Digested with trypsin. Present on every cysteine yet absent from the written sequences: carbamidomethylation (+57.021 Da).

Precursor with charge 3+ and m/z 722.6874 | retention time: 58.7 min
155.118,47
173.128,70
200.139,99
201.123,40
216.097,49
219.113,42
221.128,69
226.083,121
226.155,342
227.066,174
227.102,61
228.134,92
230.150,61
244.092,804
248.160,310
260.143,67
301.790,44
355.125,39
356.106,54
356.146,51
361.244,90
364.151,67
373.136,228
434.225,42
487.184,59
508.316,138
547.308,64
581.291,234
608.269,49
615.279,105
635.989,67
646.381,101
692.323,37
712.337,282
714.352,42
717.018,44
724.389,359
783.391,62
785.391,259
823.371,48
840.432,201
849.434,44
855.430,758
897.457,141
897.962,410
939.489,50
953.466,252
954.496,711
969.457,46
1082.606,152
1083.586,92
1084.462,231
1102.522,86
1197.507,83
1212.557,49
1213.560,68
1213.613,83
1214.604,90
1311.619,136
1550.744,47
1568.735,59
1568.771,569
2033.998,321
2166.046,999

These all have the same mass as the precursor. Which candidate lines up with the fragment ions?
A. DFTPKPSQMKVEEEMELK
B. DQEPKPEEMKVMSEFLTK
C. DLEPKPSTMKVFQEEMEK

Candidate B. Counting the matched b and y ions gives 1 for A, 13 for B and 1 for C.

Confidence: almost certain
Annotation: p = 2166.046 | b2 = 244.092 | y7 = 855.430 | y8 = 954.496 | y13 = 1568.771 | y6 = 724.389 | internal-PK = 226.155 | y17-17 = 2033.998 | y2 = 248.160 | internal-PKPEEM = 712.337 | y16-17(2+) = 953.466 | internal-PKPEE = 581.291 | b9 = 1084.462 | b3 = 373.136 | y14-17(2+) = 840.432 | b2-17 = 227.066 | y15(2+) = 897.457 | y4 = 508.316 | b11 = 1311.619 | b2-18 = 226.083 | internal-PEEMK = 615.279 | y3 = 361.244 | b10 isotope = 1213.560 | internal-SEF = 364.151 | internal-MK = 260.143 | internal-EP = 227.102 | y2-18 = 230.150 | internal-PEEM = 487.184 | b3-17 = 356.106 | internal-PEE = 356.146 | b10 = 1212.557 | a2 = 216.097 | y13-18 = 1550.744 | p-17(3+) = 717.018 | internal-PEEMKV = 714.352 | b3-18 = 355.125